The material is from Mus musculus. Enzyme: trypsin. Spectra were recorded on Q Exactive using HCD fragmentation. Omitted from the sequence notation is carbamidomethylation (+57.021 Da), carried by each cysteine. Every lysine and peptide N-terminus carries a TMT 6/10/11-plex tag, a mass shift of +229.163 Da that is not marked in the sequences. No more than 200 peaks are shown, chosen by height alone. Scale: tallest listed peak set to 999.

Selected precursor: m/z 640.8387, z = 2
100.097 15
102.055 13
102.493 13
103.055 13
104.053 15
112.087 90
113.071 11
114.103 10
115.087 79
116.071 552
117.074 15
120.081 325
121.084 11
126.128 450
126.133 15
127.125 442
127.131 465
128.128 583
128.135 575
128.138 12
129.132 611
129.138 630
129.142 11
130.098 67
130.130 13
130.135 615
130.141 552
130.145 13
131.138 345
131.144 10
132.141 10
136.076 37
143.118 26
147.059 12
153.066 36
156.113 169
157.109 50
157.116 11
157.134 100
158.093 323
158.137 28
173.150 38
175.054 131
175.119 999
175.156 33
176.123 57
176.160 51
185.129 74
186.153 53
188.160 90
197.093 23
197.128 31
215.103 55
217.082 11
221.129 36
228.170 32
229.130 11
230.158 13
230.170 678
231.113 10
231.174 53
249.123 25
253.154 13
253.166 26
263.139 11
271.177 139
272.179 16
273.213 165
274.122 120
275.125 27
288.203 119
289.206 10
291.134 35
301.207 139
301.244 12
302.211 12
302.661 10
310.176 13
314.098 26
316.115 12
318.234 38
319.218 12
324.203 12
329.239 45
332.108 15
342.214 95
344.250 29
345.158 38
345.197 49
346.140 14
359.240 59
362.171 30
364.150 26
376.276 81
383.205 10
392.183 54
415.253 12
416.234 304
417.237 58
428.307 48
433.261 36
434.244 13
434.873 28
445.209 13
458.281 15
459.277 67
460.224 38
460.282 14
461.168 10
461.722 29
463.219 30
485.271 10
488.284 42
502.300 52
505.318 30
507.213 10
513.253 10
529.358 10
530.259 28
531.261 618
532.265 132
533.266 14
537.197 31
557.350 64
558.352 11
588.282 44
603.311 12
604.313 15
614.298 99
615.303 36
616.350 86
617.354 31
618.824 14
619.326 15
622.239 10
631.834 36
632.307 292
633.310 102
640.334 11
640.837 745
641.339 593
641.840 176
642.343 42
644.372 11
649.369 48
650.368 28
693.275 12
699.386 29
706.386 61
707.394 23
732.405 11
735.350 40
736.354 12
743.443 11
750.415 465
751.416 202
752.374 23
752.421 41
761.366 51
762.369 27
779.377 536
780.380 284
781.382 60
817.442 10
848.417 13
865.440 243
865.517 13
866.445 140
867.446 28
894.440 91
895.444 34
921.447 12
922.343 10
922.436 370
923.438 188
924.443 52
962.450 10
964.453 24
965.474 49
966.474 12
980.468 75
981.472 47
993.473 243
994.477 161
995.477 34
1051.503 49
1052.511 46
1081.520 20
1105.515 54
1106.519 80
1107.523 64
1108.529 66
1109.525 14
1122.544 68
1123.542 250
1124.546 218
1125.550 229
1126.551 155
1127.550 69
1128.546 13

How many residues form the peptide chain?
It contains 9 residues.

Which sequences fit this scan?
ADDTFE[Methyl]ALR (high)

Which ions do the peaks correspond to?
175.119 y1+, 640.837 precursor++, 230.170 tag ion, 129.138 reporter, 531.261 b3+, 130.135 reporter, 129.132 reporter, 641.339 precursor++ 13C, 128.128 reporter, 128.135 reporter, 130.141 reporter, 779.377 b5+, 127.131 reporter, 750.415 y6+, 126.128 reporter, 127.125 reporter, 922.436 b6+, 131.138 reporter, 120.081 imm(F), 158.093 y1-NH3+, 416.234 b2+, 632.307 b4+, 780.380 b5+ 13C, 865.440 y7+, 993.473 b7+, 751.416 y6+ 13C, 923.438 b6+ 13C, 641.840 precursor++ 13C2, 273.213 a1+, 994.477 b7+ 13C, 866.445 y7+ 13C, 301.207 b1+, 271.177 y2-NH3+, 532.265 b3+ 13C, 288.203 y2+, 633.310 b4+ 13C, 157.134 AL-CO internal, 614.298 b4-H2O+, 342.214 y3-NH3+, 894.440 a6+, 112.087 imm(R-NH3), 980.468 y8+, 185.129 AL internal, 781.382 b5+ 13C2, 359.240 y3+, 417.237 b2+ 13C, 176.123 y1+ 13C, 215.103 E[Methyl]A internal, 392.183 TFE[Methyl] internal, 231.174 tag ion 13C, 924.443 b6+ 13C2, 502.300 y4+, 761.366 b5-H2O+, 157.109 y1-H2O+, 965.474 a7+, 649.369 y5+, 981.472 y8+ 13C, 642.343 precursor++ 13C3, 752.421 y6+ 13C2, 221.129 TF-CO internal, 631.834 precursor-H2O++, 615.303 b4-H2O+ 13C, 291.134 FE[Methyl] internal, 895.444 a6+ 13C, 995.477 b7+ 13C2, 463.219 TFE[Methyl]A internal, 362.171 FE[Methyl]A internal, 867.446 y7+ 13C2, 650.368 y5+ 13C, 158.137 AL-CO internal 13C, 762.369 b5-H2O+ 13C, 364.150 DTF internal, 314.098 DDT-H2O internal, 249.123 TF internal, 197.093 E[Methyl]A-H2O internal, 272.179 y2-NH3+ 13C, 126.133 reporter, 332.108 DDT internal, 604.313 a4+, 533.266 b3+ 13C2, 346.140 DTF-H2O internal, 848.417 y7-NH3+, 130.130 reporter, 130.145 reporter, 966.474 a7+ 13C, 128.138 reporter, 302.211 b1+ 13C, 121.084 imm(F) 13C, 129.142 reporter, 732.405 y6-H2O+, 263.139 FE[Methyl]-CO internal, 217.082 DT internal, 485.271 y4-NH3+, 962.450 y8-H2O+, 231.113 TF-H2O internal, 507.213 DTFE[Methyl] internal, 513.253 b3-H2O+, 289.206 y2+ 13C, 132.141 reporter 13C, 131.144 reporter

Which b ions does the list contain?
b1, b2, b3, b4, b5, b6 and b7.